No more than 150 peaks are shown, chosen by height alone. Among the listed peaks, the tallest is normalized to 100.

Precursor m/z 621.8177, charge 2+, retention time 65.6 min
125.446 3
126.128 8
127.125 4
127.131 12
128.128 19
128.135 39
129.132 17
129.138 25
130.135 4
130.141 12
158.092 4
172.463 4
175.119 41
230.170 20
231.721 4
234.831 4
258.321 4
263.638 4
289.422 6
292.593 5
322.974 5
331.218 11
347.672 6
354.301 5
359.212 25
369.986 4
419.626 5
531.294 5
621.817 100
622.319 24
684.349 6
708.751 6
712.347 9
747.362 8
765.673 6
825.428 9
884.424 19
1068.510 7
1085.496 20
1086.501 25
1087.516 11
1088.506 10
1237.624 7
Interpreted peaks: 175.12 -> y1 +R; 531.29 -> y4 +LQD; 747.36 -> y6 +SE; 884.42 -> y7 +H; 359.21 -> b1 +(+229.16)-E; 712.35 -> b4 +HSE; 825.43 -> b5 +L; 1068.51 -> b7 +QD; 158.09 -> y1-NH3; 347.67 -> b4-H2O^2+; 331.22 -> a1; 684.35 -> a4; 621.82 -> precursor^2+; 230.17 -> whole tag; 126.13 -> tag reporter; 127.13 -> tag reporter; 127.13 -> tag reporter; 128.13 -> tag reporter; 128.14 -> tag reporter; 129.13 -> tag reporter; 129.14 -> tag reporter; 130.14 -> tag reporter; 130.14 -> tag reporter; 622.32 -> precursor^2+ isotope
Sequence: (+229.16)-EHSELQDR (confidence 95%)
Modified residues: a TMT 6/10/11-plex tag on the N-terminus
Elemental formula: C48[13C]4H84N15[15N]O19
Intensity explained: 76%
Cleavages seen: 5 of 7
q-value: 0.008
Organism: Homo sapiens
Observed mass: 1241.621 Da

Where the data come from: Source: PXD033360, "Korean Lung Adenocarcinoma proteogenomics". The sample is from Homo sapiens. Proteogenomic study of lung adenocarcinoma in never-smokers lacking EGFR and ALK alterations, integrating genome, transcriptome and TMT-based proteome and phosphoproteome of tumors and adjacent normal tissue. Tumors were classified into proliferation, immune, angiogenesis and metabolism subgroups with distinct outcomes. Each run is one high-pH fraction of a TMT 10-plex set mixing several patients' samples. Sample conditions: material: lung tissue; clinical group: never-smoker lung adenocarcinoma without EGFR or ALK alteration; extract: tryptic peptides, high-pH reversed-phase fraction, global proteome; fraction: 20. For digestion, trypsin was used. Fragment spectra were generated by HCD and measured on Q Exactive.